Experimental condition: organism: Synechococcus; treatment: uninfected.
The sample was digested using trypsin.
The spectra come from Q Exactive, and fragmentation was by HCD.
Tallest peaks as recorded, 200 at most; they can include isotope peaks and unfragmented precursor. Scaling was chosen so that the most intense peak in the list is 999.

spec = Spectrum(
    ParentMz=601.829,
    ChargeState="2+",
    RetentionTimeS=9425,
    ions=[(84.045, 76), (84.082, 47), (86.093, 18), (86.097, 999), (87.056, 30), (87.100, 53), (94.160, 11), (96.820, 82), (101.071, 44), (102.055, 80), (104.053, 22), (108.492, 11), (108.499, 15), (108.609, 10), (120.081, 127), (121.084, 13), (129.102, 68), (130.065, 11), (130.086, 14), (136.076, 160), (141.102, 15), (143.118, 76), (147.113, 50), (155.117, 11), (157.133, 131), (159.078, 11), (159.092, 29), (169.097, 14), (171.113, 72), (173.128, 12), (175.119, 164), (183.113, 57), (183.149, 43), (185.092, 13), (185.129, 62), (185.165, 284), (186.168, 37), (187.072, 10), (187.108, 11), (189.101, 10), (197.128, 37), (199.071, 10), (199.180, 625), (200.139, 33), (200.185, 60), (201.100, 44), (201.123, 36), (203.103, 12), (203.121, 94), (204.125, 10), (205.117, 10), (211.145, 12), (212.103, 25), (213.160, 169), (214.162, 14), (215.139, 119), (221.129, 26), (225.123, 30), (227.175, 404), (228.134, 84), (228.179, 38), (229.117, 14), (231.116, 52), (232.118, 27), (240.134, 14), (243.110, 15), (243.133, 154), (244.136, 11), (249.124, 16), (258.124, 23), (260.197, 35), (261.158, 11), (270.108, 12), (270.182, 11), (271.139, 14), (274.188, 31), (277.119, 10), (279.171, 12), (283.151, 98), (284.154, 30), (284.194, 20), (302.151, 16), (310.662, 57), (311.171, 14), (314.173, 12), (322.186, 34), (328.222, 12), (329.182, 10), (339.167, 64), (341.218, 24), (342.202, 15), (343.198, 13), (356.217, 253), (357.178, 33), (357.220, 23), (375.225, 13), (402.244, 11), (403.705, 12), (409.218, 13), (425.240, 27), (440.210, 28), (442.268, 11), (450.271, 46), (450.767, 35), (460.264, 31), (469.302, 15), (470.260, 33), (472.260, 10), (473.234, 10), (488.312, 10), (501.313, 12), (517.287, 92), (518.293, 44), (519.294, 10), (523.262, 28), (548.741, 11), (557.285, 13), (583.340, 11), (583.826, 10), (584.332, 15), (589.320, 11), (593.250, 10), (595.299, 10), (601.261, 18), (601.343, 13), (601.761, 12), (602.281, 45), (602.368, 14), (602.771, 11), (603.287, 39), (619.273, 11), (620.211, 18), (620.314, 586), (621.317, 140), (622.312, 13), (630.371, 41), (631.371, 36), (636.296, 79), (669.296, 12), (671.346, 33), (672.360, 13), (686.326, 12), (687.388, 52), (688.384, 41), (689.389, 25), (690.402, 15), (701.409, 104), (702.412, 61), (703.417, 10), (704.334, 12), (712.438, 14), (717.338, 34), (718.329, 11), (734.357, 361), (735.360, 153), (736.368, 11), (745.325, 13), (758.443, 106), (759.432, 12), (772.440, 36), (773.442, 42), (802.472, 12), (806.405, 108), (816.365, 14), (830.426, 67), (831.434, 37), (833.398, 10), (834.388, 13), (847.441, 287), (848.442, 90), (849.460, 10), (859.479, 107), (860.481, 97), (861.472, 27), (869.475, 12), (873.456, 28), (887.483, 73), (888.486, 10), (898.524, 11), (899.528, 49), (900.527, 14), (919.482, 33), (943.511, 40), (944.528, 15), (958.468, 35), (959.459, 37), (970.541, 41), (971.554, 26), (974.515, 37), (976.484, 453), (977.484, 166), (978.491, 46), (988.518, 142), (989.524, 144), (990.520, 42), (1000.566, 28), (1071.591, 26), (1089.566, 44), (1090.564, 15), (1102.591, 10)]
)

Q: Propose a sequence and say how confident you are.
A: LLELNPNSFR - 99%

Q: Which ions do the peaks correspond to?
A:
84.045,immonium E-H2O
86.097,immonium L/I
87.056,immonium N
87.100,immonium L/I M+1
102.055,immonium E
120.081,immonium F
121.084,immonium F M+1
175.119,y1
199.180,a2
200.139,int LN-CO
200.185,a2 M+1
212.103,int NP
215.139,int LE-CO
225.123,int LE-H2O
227.175,b2
228.134,int LN
228.179,b2 M+1
243.133,int LE
244.136,int LE M+1
302.151,y5-NH3(2+)
310.662,y5(2+)
322.186,y2
328.222,a3
339.167,int ELN-H2O
356.217,b3
357.178,int ELN
357.220,b3 M+1
409.218,y3
469.302,b4
470.260,int LELN
523.262,y4
583.340,b5
620.314,y5
621.317,y5 M+1
717.338,y6-NH3
734.357,y6
735.360,y6 M+1
736.368,y6 M+2
847.441,y7
848.442,y7 M+1
958.468,y8-H2O
959.459,y8-NH3
976.484,y8
977.484,y8 M+1
978.491,y8 M+2
1089.566,y9
1090.564,y9 M+1
Likely co-fragmented peptide: VLESAALGWVR, charge 2, m/z 600.84; its peaks: b2 213.160, y2 274.188, b3 342.202, y3 460.264, y4 517.287, y5 630.371, y6 701.409, y7 772.440, y8 859.479, y9 988.518